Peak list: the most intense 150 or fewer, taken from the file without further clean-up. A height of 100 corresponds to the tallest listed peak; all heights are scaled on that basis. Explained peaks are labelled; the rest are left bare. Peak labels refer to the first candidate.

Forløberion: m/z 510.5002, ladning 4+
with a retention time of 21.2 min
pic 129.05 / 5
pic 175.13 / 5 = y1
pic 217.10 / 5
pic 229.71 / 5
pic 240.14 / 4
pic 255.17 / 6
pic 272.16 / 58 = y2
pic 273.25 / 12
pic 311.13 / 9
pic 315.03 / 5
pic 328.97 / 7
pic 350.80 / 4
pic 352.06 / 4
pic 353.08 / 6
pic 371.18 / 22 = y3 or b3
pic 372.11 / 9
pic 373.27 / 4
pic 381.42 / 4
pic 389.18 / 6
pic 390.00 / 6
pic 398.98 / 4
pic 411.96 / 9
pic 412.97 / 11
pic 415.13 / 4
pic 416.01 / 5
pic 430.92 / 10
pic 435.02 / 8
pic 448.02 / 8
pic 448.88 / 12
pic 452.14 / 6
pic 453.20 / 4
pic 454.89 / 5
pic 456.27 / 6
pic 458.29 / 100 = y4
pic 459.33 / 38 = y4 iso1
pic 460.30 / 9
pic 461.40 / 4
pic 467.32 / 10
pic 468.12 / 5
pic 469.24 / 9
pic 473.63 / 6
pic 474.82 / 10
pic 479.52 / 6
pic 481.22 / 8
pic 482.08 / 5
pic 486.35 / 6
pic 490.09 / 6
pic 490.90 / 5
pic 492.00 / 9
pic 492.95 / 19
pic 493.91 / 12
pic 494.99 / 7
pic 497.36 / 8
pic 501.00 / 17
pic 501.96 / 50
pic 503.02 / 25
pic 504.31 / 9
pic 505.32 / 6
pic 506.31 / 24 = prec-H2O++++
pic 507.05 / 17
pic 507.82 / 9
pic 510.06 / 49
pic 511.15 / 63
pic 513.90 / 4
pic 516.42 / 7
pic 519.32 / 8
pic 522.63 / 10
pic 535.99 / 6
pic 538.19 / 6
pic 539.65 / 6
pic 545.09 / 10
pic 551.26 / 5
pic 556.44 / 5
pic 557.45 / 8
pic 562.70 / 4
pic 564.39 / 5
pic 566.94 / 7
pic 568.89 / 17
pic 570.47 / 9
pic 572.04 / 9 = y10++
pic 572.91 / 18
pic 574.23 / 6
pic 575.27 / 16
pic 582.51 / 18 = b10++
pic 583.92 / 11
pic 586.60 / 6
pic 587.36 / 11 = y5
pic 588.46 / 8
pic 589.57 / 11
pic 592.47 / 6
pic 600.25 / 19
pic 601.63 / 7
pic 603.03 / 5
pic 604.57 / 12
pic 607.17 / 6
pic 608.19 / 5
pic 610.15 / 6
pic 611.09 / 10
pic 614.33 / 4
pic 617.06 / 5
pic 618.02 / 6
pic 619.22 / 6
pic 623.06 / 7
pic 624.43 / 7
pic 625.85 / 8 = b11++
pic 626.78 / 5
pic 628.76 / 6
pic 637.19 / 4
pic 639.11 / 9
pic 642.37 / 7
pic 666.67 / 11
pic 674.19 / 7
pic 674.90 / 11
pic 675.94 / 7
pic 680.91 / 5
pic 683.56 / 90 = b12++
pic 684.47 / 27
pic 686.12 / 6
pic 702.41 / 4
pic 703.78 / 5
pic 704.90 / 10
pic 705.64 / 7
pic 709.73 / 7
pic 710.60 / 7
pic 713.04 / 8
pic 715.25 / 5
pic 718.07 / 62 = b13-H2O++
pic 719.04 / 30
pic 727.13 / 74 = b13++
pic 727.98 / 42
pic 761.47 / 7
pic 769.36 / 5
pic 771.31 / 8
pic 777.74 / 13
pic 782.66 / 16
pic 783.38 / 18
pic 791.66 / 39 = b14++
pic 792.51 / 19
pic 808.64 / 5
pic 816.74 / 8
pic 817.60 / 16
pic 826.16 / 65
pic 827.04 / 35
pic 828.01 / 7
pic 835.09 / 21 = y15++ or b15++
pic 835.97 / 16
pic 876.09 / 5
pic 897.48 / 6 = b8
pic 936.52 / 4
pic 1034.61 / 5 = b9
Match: KEIQNGNLHESDSESVPR
Match probability: 99%
Calculated monoisotopic mass: 2037.9716 Da
Precursor error: +0.1 ppm
Explained intensity: 30%
Taxon: Homo sapiens
Neutral mass: 2037.972 Da
Residues whose order the peaks leave open: K1-L8, S15-V16

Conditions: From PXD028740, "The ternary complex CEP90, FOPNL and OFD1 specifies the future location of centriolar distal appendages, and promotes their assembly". The sample was sourced from Homo sapiens. Experimental condition: strain: HEK293 Flp-In T-REx; material: centrosome-nucleus complexes; extract: streptavidin pull-down (BioID). For digestion, trypsin was used. MS instrument: Orbitrap Fusion | fragmentation: CID. Fragments were measured at unit resolution, so match them within 0.5 m/z.